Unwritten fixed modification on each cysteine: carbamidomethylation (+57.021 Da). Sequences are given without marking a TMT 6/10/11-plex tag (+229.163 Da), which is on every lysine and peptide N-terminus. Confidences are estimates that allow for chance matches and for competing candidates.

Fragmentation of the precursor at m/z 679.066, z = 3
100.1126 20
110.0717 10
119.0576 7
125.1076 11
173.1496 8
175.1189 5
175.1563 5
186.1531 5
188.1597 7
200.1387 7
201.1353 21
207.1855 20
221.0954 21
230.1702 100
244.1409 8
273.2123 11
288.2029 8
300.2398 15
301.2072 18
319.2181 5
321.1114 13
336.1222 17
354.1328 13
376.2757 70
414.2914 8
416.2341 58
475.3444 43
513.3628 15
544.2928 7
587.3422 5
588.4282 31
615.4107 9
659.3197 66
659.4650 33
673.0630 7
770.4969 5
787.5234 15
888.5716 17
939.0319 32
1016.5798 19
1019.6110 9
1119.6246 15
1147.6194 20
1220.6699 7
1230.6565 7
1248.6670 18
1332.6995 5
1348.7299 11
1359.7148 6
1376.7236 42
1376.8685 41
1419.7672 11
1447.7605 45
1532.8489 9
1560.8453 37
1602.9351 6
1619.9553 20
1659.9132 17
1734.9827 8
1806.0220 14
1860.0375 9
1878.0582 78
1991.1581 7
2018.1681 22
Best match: ADQDKMTQALVK
Probability: 99%
Molecular formula: C80[13C]12H158N19[15N]3O26S; Theoretical neutral mass: 2034.1752 Da; Intensity explained: 66%; Precursor neutral mass: 2034.176 Da; Residues the ladder does not order: none
Peak identities:
ion	m/z
intact tag	230.1702
a1	273.2123
b1	301.2072
y1	376.2757
b2	416.2341
y2	475.3444
b3	544.2928
y3	588.4282
b4	659.3197
y4	659.4650
precursor-H2O³⁺	673.0630
y5-NH3	770.4969
y5	787.5234
y6	888.5716
b5	1016.5798
y7	1019.6110
a6	1119.6246
b6	1147.6194
a7	1220.6699
b7-H2O	1230.6565
b7	1248.6670
a8	1348.7299
b8	1376.7236
y8	1376.8685
a9	1419.7672
b9	1447.7605
a10	1532.8489
b10	1560.8453
y10-NH3	1602.9351
y10	1619.9553
b11	1659.9132
y11	1734.9827

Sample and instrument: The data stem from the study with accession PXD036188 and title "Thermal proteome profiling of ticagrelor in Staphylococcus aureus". The sample material stems from Staphylococcus aureus. Two-dimensional thermal proteome profiling (temperature and ticagrelor concentration) was used to find proteins whose stability or abundance changes when Staphylococcus aureus lysate or live cells are exposed to the antiplatelet drug ticagrelor. This was part of a study of drug combinations in Gram-positive bacteria, where ticagrelor synergised with cationic antibiotics. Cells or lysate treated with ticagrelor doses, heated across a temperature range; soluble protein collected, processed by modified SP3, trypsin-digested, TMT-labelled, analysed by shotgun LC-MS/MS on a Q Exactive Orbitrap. Sample conditions: tmt mix: ticagrelor doses and temperatures (2D thermal proteome profiling). Digested with trypsin. Instrument of acquisition: Q Exactive.